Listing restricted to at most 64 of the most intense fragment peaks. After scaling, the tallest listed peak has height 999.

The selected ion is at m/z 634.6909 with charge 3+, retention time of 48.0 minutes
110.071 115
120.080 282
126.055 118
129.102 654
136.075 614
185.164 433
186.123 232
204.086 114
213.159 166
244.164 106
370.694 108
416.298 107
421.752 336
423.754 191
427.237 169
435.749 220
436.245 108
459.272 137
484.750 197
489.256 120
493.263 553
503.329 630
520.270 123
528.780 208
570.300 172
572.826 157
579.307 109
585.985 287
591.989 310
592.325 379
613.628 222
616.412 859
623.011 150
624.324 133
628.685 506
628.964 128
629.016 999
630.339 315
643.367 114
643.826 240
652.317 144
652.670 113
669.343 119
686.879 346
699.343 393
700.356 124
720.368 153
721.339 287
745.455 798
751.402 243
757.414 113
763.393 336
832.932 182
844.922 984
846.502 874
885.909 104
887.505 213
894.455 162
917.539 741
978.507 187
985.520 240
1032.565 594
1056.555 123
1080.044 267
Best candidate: NPRKFNLDATELSIRK, probability 0.99
Mods: none | Calculated mass: 1901.0483 Da | Matched intensity: 53% | Backbone bonds with an ion: 9 of 15 | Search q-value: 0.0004 | Protein match: Syntaxin-6 (STX6, O43752) | Residues: 74-89 | Measured neutral mass: 1901.051 Da | Residues whose order the peaks leave open: N1-F5, I14-K16
Peak identities: [(416.298, "y3"), (503.329, "y4"), (616.412, "y5"), (745.455, "y6"), (846.502, "y7"), (423.754, "y7++"), (917.539, "y8"), (459.272, "y8++"), (1032.565, "y9"), (643.367, "b5"), (757.414, "b6"), (435.749, "b7++"), (985.520, "b8"), (493.263, "b8++"), (1056.555, "b9"), (528.780, "b9++"), (579.307, "b10++"), (643.826, "b11++"), (129.102, "y1-H2O"), (370.694, "b6-NH3++"), (427.237, "b7-NH3++"), (484.750, "b8-NH3++"), (520.270, "b9-NH3++"), (570.300, "b10-H2O++"), (628.685, "p-H2O+++"), (629.016, "p-NH3+++"), (120.080, "imm. F")]

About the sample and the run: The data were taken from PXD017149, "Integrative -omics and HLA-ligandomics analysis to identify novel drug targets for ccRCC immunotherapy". Sampled organism(s): Homo sapiens. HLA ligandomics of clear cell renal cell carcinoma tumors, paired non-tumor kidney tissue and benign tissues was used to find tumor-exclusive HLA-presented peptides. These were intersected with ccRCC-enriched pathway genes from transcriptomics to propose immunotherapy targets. Enzyme: none (no digestion step). Note that the data were acquired on LTQ Orbitrap with HCD fragmentation.